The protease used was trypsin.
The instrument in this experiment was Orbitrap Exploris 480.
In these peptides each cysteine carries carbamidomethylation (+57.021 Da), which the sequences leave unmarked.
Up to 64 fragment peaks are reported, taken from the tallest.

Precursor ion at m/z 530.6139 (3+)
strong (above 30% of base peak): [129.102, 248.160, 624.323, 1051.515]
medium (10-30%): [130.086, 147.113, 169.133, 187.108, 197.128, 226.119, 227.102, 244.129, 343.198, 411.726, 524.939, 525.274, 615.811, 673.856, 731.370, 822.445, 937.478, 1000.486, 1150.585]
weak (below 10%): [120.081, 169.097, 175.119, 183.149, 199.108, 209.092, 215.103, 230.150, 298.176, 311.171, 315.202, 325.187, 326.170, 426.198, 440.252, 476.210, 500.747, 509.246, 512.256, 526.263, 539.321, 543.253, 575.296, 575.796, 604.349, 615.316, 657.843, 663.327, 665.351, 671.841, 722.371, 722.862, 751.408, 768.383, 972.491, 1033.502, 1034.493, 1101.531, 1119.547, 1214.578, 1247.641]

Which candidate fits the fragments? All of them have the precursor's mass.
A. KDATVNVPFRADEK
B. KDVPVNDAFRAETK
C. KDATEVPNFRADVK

Option B. Per candidate, the matched b and y ions number 6 for A, 21 for B and 6 for C.

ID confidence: 0.99
Peak identities: 120.081 immonium F, 129.102 y1-H2O, 130.086 y1-NH3, 147.113 y1, 169.133 internal VP-CO, 187.108 internal DV-CO, 197.128 internal VP, 215.103 internal DV, 226.119 b2-H2O, 227.102 b2-NH3, 230.150 y2-H2O, 244.129 b2, 248.160 y2, 311.171 internal PVN, 315.202 a3, 325.187 b3-H2O, 326.170 b3-NH3, 343.198 b3, 411.726 y7 2+, 426.198 internal PVND, 440.252 b4, 524.939 parent-NH3 3+, 525.274 parent-NH3 3+ M+1, 526.263 y9 2+, 539.321 b5, 575.796 y10 2+, 615.316 y11-H2O 2+, 615.811 y11-NH3 2+, 624.323 y11 2+, 663.327 b12-NH3 2+, 671.841 b12 2+, 673.856 y12 2+, 722.371 b13 2+, 722.862 y13-NH3 2+, 731.370 y13 2+, 751.408 y6, 768.383 b7, 822.445 y7, 937.478 y8, 1033.502 y9-H2O, 1034.493 y9-NH3, 1051.515 y9, 1150.585 y10, 1247.641 y11